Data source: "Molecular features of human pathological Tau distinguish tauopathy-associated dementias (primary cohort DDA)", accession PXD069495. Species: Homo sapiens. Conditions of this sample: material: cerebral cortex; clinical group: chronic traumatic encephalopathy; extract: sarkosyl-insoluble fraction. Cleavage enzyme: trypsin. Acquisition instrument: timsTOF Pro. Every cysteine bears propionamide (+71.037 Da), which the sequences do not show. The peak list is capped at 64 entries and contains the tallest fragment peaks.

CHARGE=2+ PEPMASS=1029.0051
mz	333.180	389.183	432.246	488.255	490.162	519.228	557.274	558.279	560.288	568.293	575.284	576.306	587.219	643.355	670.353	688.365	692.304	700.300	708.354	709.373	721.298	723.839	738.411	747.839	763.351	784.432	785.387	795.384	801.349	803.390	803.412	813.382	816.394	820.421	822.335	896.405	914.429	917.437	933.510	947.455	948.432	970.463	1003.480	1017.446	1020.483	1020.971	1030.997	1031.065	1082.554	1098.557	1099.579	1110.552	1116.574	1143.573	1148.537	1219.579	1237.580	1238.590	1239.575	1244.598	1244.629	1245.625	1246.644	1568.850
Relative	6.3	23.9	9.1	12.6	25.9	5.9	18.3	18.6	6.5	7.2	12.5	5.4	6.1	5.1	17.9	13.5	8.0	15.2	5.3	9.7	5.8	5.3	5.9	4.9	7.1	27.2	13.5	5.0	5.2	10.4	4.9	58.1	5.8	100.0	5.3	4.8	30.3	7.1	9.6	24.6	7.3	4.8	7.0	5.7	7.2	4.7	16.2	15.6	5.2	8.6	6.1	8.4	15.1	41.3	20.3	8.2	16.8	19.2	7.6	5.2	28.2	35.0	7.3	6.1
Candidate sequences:
1. ACEDPLITPVPTSENPFR (good, 90%)
Modifications: only the fixed ones; Elemental formula: C90H141N23O30S; Precursor mass error: +1.0 ppm; Intensity explained: 39%; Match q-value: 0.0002; Precursor neutral mass: 2055.996 Da; Cleavage: one end was not made by the enzyme; Order taken from the database: A1-D4, P9-V10, P11-R18
Ion assignments: [(490.162, "b4+"), (587.219, "b5+"), (670.353, "y12-H2O++"), (700.300, "b6+"), (784.432, "y14++"), (785.387, "a7+"), (813.382, "b7+"), (914.429, "b8+"), (947.455, "y8+"), (1020.483, "p-NH3++"), (1082.554, "a10+"), (1110.552, "b10+"), (1143.573, "y10+"), (1244.629, "y11+"), (1245.625, "y11+ isotope")]